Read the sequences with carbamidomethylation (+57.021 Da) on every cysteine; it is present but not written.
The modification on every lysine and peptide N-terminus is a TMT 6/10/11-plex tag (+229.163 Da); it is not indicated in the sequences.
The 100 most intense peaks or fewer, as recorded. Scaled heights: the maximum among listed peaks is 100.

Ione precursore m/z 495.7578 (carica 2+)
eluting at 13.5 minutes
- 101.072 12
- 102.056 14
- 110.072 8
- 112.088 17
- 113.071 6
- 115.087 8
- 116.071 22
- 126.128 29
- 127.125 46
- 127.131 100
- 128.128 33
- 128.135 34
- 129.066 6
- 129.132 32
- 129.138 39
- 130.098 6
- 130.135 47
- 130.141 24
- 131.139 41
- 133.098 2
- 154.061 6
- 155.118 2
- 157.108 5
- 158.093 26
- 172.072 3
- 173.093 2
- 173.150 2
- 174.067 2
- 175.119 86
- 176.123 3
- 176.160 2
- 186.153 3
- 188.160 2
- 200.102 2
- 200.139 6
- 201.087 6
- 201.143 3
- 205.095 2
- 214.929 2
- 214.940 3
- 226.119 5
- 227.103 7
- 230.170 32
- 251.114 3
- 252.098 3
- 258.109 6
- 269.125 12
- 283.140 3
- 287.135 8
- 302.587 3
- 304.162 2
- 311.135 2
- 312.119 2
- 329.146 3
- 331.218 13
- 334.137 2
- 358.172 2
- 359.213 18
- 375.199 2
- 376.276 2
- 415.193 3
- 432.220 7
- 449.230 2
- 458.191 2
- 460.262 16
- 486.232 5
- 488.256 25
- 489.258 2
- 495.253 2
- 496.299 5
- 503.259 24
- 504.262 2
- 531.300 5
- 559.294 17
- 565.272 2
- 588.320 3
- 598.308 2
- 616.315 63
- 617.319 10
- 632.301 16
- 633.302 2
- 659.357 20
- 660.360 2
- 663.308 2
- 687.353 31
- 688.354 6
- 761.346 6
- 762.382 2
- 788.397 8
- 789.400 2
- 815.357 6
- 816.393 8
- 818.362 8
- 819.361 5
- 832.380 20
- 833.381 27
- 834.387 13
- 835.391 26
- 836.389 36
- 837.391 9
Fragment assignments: 175.119 is y1; 304.162 is y2; 375.199 is y3; 432.220 is y4; 503.259 is y5; 632.301 is y6; 359.213 is b1; 488.256 is b2; 559.294 is b3; 616.315 is b4; 687.353 is b5; 816.393 is b6; 157.108 is y1-H2O; 158.093 is y1-NH3; 287.135 is y2-NH3; 358.172 is y3-NH3; 415.193 is y4-NH3; 486.232 is y5-NH3; 598.308 is b4-H2O; 331.218 is a1; 460.262 is a2; 531.300 is a3; 588.320 is a4; 659.357 is a5; 788.397 is a6; 101.072 is int. AG-CO; 129.066 is int. AG; 173.093 is int. EA-CO; 200.102 is int. AGA; 201.087 is int. EA; 258.109 is int. EAG; 329.146 is int. EAGA; 102.056 is immonium E; 112.088 is immonium R-NH3; 230.170 is cleaved tag; 126.128 is tag reporter; 127.125 is tag reporter; 127.131 is tag reporter; 128.128 is tag reporter; 128.135 is tag reporter; 129.132 is tag reporter; 129.138 is tag reporter; 130.135 is tag reporter; 130.141 is tag reporter; 131.139 is tag reporter; 176.123 is y1 iso1; 489.258 is b2 iso1; 504.262 is y5 iso1; 617.319 is b4 iso1; 633.302 is y6 iso1; 660.360 is a5 iso1; 688.354 is b5 iso1; 789.400 is a6 iso1
Proposed sequence: EEAGAER (confidence 99%)
Mods: only the fixed ones; Molecular formula: C37[13C]4H68N11[15N]O16; Monoisotopic mass: 989.4981 Da; Precursor error: +3.0 ppm; Matched intensity: 76%; Cleavages seen: 6 of 6; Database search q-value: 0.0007; Protein's organism: Mus musculus

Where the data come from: Taxonomy: Mus musculus. Experimental condition: material: skeletal muscle. The enzyme used for digestion was trypsin. The measurements were made on Q Exactive HF.